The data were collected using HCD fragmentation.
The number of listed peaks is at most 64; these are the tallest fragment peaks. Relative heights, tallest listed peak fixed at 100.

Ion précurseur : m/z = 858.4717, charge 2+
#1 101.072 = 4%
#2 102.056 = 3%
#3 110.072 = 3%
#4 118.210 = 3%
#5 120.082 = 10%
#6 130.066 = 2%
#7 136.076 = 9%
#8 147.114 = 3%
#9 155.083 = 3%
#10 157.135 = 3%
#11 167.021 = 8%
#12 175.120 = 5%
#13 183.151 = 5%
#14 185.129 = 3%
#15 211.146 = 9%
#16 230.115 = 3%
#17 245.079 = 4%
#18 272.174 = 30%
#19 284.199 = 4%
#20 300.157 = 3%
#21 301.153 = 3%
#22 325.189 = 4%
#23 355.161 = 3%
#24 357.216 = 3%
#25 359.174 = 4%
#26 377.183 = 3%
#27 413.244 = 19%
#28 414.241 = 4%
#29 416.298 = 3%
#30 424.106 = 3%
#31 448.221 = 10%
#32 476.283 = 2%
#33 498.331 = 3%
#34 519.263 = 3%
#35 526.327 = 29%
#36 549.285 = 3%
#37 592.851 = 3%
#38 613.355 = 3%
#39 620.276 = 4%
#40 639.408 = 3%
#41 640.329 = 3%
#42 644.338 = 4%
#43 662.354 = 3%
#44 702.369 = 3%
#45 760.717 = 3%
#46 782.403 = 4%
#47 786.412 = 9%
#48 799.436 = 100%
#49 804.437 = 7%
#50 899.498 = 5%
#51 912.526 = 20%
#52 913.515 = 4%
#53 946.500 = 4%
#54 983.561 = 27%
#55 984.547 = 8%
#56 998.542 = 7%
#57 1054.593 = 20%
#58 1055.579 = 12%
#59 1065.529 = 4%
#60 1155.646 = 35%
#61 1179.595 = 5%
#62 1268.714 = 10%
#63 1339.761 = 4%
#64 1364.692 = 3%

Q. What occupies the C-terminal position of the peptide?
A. R, that is, arginine.

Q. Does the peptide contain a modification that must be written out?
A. The answer is no.

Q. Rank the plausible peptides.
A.
1. FTQALTAAIPPESLTR - strong

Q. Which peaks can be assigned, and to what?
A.
- imm Q, 101.07
- imm E, 102.06
- imm F, 120.08
- AL-CO internal, 157.14
- y1, 175.12
- IP-CO internal, 183.15
- AL internal, 185.13
- IP internal, 211.15
- TQ internal, 230.12
- TQA internal, 301.15
- ALTA internal, 357.22
- b3-H2O, 359.17
- b3, 377.18
- b4, 448.22
- y4, 476.28
- b6-H2O, 644.34
- b6, 662.35
- y6, 702.37
- y7-NH3, 782.40
- b8-H2O, 786.41
- y7, 799.44
- b8, 804.44
- b9-H2O, 899.50
- y8, 912.53
- y9, 983.56
- y10, 1054.59
- y11, 1155.65
- y12, 1268.71
- y13, 1339.76